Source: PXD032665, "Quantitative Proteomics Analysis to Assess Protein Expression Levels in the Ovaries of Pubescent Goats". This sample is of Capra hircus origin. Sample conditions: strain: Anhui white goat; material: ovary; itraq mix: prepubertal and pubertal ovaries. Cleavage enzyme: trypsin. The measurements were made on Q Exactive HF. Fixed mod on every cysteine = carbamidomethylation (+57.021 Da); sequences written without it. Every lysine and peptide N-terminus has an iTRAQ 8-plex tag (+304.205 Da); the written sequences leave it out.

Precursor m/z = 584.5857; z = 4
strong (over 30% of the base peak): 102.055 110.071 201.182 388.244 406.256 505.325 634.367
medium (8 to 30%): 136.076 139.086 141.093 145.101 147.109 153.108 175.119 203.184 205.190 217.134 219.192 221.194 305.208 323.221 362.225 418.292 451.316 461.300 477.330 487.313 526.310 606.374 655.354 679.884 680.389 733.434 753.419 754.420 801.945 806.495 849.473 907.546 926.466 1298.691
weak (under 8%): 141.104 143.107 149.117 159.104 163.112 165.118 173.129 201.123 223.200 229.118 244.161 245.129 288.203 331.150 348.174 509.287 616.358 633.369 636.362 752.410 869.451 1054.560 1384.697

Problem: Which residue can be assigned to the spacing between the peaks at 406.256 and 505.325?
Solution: Taking the difference yields 99.069, in agreement with valine (V), residue mass 99.068.

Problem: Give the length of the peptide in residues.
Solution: 15 amino acid residues.

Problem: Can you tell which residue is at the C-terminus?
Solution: Arginine (R)

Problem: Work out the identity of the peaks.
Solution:
- immonium E, 102.055
- immonium H, 110.071
- y1, 175.119
- int VE-28, 201.123
- int PF-28, 217.134
- int VE, 229.118
- int PF, 245.129
- y2, 288.203
- b1, 406.256
- a2, 477.330
- b2-18, 487.313
- b2, 505.325
- y4-17, 509.287
- y4, 526.310
- a3, 606.374
- b3-18, 616.358
- b3, 634.367
- y5, 655.354
- y9(2+), 679.884
- y9(2+) M+1, 680.389
- b4, 733.434
- y10(2+), 753.419
- y6, 754.420
- y11(2+), 801.945
- int PFKGD, 849.473
- y7, 869.451
- y8, 926.466

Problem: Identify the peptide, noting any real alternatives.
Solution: TVEVPFKGDVEHTIR
Confidence in the match: 99%
Runners-up: n/a

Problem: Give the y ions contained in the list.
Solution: y1, y2, y4, y5, y6, y7, y8, y9, y10 and y11.

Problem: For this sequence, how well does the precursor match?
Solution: Calculated m/z: 584.5862; error: -0.9 ppm.

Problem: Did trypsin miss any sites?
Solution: No cut occurred after K7, so the count is 1.